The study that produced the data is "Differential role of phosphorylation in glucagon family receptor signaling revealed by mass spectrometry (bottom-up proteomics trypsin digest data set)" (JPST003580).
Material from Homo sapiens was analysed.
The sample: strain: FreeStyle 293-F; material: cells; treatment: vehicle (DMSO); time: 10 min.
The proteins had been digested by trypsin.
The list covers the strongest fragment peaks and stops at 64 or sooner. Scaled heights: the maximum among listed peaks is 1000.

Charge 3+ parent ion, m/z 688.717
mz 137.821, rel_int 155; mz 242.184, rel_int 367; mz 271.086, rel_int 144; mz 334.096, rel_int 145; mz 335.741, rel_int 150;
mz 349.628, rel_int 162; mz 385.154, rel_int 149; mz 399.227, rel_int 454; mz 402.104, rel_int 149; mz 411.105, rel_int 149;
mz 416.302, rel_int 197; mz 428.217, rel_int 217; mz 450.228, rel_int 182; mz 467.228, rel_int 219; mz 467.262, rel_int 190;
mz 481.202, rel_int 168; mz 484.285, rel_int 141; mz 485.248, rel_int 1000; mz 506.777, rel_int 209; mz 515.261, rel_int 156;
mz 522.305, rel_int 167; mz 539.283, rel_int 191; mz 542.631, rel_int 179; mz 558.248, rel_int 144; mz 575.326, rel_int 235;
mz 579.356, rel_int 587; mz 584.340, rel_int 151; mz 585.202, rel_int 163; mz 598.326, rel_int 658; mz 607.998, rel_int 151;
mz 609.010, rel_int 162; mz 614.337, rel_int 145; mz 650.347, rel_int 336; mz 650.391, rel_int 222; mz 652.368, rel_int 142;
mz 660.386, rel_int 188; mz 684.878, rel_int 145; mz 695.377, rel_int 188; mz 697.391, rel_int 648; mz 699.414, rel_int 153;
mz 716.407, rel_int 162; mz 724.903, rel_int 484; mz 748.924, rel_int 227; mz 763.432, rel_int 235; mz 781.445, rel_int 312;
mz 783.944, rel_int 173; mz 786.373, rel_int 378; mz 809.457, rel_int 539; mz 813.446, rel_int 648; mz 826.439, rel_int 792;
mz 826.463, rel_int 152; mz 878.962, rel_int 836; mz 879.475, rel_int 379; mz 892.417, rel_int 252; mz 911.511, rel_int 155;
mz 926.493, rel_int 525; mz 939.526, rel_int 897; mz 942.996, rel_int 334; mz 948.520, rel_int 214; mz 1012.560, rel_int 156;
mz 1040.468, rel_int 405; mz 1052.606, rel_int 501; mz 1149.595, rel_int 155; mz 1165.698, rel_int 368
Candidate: [Carbamidomethyl]-LVEVQC[Carbamidomethyl]LLLLEVLGGSHK
Confidence: 80%
Other contenders: LVE[Carbamidomethyl]VQC[Carbamidomethyl]LLLLEVLGGSHK [10%]
These differ only in where the modification sits.
Identified fragments (best match): 428.217 (y4), 485.248 (y5), 598.326 (y6), 697.391 (y7), 826.439 (y8), 939.526 (y9), 1052.606 (y10), 1165.698 (y11), 783.944 (y14++), 399.227 (b3), 786.373 (b6), 1012.560 (b8), 467.228 (y5-H2O), 242.184 (a2), 515.261 (internal QC[Carbamidomethyl]LL)